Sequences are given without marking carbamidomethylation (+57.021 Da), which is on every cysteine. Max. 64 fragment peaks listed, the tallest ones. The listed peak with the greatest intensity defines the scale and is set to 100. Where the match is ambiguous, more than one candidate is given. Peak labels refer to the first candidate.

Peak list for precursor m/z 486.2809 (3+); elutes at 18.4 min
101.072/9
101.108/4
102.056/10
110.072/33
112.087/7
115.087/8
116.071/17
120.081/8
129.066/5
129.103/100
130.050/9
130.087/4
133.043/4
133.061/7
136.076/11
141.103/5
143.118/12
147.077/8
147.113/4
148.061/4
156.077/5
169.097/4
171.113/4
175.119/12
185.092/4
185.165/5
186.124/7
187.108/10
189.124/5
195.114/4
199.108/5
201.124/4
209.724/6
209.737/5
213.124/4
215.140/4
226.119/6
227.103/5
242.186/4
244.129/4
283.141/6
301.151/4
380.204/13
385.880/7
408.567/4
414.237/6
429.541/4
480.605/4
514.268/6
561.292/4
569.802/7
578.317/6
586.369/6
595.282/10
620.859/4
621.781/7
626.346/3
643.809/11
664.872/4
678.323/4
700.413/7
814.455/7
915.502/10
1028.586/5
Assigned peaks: 189.124 -> y2 +VA, 586.369 -> y5 +QRI, 700.413 -> y6 +N, 814.455 -> y7 +N, 915.502 -> y8 +T, 1028.586 -> y9 +I, 664.872 -> y12^2 +DGK, 244.129 -> b2 +KD, 301.151 -> b3 +G, 578.317 -> b10^2, 171.113 -> y2-H2O, 226.119 -> b2-H2O, 227.103 -> b2-NH3, 283.141 -> b3-H2O, 569.802 -> b10-NH3^2, 101.108 -> a1, 480.605 -> parent-NH3^3, 101.072 -> Imm-Q, 112.087 -> Imm-R-NH3
Potential peptides:
1. KDGKITNNQRIVA | 99%
Modified residues: none
Chemical formula: C61H109N21O20
Calculated monoisotopic mass: 1455.8158 Da
Matched intensity: 21%
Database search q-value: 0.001
Observed mass: 1455.821 Da
Stretches of unproven order: Q9-R10, V12-A13

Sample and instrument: Organism(s): Macrostomum lignano. Sample details: strain: DV1; material: tail tissue; extract: deglycosylated. Cleaved with Lys-N. Fragmentation was carried out by HCD, with Q Exactive as the instrument.